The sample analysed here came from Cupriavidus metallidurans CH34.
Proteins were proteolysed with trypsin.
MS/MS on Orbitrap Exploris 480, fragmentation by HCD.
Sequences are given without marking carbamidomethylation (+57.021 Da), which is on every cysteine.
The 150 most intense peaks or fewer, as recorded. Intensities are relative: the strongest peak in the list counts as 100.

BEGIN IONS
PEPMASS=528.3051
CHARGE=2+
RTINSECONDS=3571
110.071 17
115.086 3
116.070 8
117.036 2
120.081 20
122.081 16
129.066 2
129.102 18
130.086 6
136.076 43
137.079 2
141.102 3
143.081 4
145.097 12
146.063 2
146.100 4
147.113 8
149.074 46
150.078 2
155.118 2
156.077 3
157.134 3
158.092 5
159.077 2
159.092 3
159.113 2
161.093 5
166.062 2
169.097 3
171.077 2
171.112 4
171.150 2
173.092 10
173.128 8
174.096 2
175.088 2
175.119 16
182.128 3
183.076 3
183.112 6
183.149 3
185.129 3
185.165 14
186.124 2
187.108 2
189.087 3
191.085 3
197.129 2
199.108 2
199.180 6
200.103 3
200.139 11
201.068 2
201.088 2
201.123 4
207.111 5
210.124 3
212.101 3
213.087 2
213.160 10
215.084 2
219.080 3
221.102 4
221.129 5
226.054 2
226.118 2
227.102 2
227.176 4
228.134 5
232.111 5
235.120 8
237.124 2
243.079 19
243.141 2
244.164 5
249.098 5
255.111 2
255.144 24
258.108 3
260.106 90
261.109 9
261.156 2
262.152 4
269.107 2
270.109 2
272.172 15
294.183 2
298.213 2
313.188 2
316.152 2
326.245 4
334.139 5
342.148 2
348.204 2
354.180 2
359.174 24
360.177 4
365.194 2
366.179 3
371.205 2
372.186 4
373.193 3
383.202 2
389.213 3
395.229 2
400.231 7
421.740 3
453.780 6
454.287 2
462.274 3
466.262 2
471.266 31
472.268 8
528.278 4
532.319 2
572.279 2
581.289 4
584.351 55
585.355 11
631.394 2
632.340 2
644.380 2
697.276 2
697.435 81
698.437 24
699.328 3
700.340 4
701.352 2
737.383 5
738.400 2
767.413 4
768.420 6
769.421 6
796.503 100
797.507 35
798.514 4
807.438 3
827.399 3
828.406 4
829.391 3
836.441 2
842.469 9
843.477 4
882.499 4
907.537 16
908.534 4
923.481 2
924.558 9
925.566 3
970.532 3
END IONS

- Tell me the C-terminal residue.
  The residue is arginine (R).

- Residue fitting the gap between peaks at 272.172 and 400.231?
  The gap is 128.059, which matches glutamine (Q), residue mass 128.059.

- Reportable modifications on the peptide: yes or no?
  No, none to report.

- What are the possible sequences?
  {"MQVILAQPR": "99%"}

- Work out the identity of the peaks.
  157.134,internal LA-CO
158.092,y1-NH3+
175.119,y1+
185.129,internal LA
185.165,internal VI-CO
199.180,internal IL-CO
200.103,internal AQ
200.139,internal QV-CO
213.160,internal VI
226.118,internal QP
227.176,internal IL
228.134,internal QV
232.111,a2+
243.079,b2-NH3+
255.144,y2-NH3+
260.106,b2+
261.109,b2+ isotope
272.172,y2+
298.213,internal ILA
313.188,internal LAQ
326.245,internal VIL
342.148,b3-NH3+
359.174,b3+
360.177,b3+ isotope
383.202,y3-NH3+
400.231,y3+
471.266,y4+
472.268,y4+ isotope
584.351,y5+
585.355,y5+ isotope
697.435,y6+
698.437,y6+ isotope
767.413,b7-NH3+
796.503,y7+
797.507,y7+ isotope
798.514,y7+ 2nd isotope
907.537,y8-NH3+
908.534,y8-NH3+ isotope
924.558,y8+
925.566,y8+ isotope

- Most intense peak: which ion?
  That peak, m/z 796.503, is y7+: the last 7 residues (VILAQPR), charge 1+.